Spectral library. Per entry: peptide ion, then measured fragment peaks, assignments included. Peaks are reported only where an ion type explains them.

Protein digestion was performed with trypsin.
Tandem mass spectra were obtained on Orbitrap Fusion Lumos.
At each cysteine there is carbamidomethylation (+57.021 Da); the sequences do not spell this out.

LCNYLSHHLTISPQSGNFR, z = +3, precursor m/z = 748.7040
110.071 211 immonium H
175.119 294 y1
274.122 308 b2
580.283 260 y5
708.343 144 y6
805.394 999 y7
892.427 680 y8
977.473 158 y17-NH3 2+
997.467 161 a8
1005.509 333 y9
1025.464 227 b8
1106.557 538 y10
1138.535 112 b9
1219.641 297 y11
1221.583 173 b10-H2O
1356.699 314 y12
1970.979 296 y17
2131.005 175 y18
How sure: very strong

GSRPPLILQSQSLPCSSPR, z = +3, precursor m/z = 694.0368
101.071 39 immonium Q
175.118 23 y1
198.086 24 internal QS-H2O
216.097 53 internal QS
242.149 64 internal LQ
255.144 20 y2-NH3
258.090 24 internal PC
272.172 37 y2
285.118 30 internal SQS-H2O
301.161 40 b3
303.128 17 internal SQS
359.204 19 y3
361.221 34 b7 2+
432.156 21 internal PCSS
446.235 58 y4
481.791 32 b9 2+
580.352 22 a6
606.263 59 y5
608.351 151 b6
623.848 22 b12-H2O 2+
686.292 32 y6-NH3
703.317 999 y6
721.433 408 b7
816.404 133 y7
834.519 295 b8
903.432 311 y8
962.574 136 b9
1021.612 21 a10
1049.609 81 b10
1100.513 43 y10-H2O
1118.522 220 y10
1247.662 17 b12-NH3
1264.704 55 b12
1349.796 26 a13
1377.769 17 b13
How sure: very strong

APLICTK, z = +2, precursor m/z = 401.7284
129.102 228 y1-H2O
130.086 154 y1-NH3
133.043 109 immonium C(cam)
141.102 423 a2
147.113 213 y1
169.097 215 b2
183.149 505 internal PL-CO
199.180 122 internal LI-CO
211.144 247 internal PL
227.175 91 internal LI
230.149 61 y2-H2O
234.089 57 internal CT-CO
248.160 254 y2
262.085 77 internal CT
274.122 86 internal IC
324.228 55 internal PLI
375.172 56 internal ICT
387.205 98 internal LIC
390.181 66 y3-H2O
391.165 48 y3-NH3
408.190 823 y3
521.274 904 y4
634.358 999 y5
731.411 636 y6
How sure: very strong

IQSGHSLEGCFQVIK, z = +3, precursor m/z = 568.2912
101.071 135 immonium Q
110.071 266 immonium H
120.081 280 immonium F
129.102 253 y1-H2O
130.086 181 y1-NH3
133.043 94 immonium C(cam)
147.113 302 y1
225.123 134 b2-NH3
242.150 212 b2
260.196 294 y2
264.108 120 internal SGH-H2O
276.133 99 internal FQ
282.120 187 internal SGH
359.266 120 y3
369.152 150 internal SGHS
593.268 94 b6-NH3
610.295 83 b6
634.390 157 y5
722.339 182 b13 2+
731.360 312 y13 2+
786.385 231 y14-H2O 2+
794.425 84 y6
795.395 146 y14 2+
851.441 477 y7
980.479 307 y8
1093.569 290 y9
1180.600 538 y10
1299.647 87 y11-H2O
1317.660 332 y11
1444.698 145 y13-NH3
1572.750 999 y14-NH3
How sure: very strong